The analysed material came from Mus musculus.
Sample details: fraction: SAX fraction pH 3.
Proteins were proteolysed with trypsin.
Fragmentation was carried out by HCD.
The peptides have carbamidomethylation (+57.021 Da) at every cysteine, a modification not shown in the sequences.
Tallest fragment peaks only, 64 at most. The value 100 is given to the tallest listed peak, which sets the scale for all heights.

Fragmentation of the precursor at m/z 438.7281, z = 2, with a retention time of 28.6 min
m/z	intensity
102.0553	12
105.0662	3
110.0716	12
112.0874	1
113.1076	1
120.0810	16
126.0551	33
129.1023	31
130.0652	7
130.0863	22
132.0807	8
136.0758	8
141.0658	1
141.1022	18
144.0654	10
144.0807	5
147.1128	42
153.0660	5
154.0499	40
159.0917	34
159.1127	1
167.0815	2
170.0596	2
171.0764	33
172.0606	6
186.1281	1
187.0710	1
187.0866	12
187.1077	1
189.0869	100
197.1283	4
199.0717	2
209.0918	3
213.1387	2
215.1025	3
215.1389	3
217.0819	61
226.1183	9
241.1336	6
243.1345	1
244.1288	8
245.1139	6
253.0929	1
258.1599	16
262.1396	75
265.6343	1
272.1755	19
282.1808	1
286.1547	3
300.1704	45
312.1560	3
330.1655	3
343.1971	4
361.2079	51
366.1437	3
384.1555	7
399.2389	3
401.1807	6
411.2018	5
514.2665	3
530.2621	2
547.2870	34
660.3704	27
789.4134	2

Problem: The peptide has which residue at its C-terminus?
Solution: K, that is, lysine.

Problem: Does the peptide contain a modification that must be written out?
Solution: No, nothing to report.

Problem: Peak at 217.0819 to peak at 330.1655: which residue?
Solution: The peaks are 113.0836 apart, matching leucine or isoleucine (L/I) with residue mass 113.0841.

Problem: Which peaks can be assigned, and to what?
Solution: 147.1128 [y1+ +K] | 262.1396 [y2+ +D] | 361.2079 [y3+ +V] | 547.2870 [y4+ +W] | 660.3704 [y5+ +L] | 789.4134 [y6+ +E] | 217.0819 [b2+ +SE] | 330.1655 [b3+ +L] | 129.1023 [y1-H2O+] | 130.0863 [y1-NH3+] | 244.1288 [y2-H2O+] | 245.1139 [y2-NH3+] | 343.1971 [y3-H2O+] | 530.2621 [y4-NH3+] | 265.6343 [y4-NH3++] | 199.0717 [b2-H2O+] | 312.1560 [b3-H2O+] | 189.0869 [a2+] | 187.1077 [int(VD-CO)] | 215.1025 [int(VD)] | 215.1389 [int(EL-CO)] | 243.1345 [int(EL)] | 258.1599 [int(WV-CO)] | 272.1755 [int(LW-CO)] | 286.1547 [int(WV)] | 300.1704 [int(LW)] | 399.2389 [int(LWV)] | 401.1807 [int(WVD)] | 514.2665 [int(LWVD)] | 102.0553 [E immonium] | 159.0917 [W immonium]

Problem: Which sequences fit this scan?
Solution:
1) SELWVDK (prob. 99%)

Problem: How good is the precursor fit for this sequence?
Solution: The m/z should be 438.7267 in theory, so the error is +3.2 ppm.

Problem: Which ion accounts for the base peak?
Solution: m/z 189.0869 is a2+: the first 2 residues (SE), charge 1+, minus CO.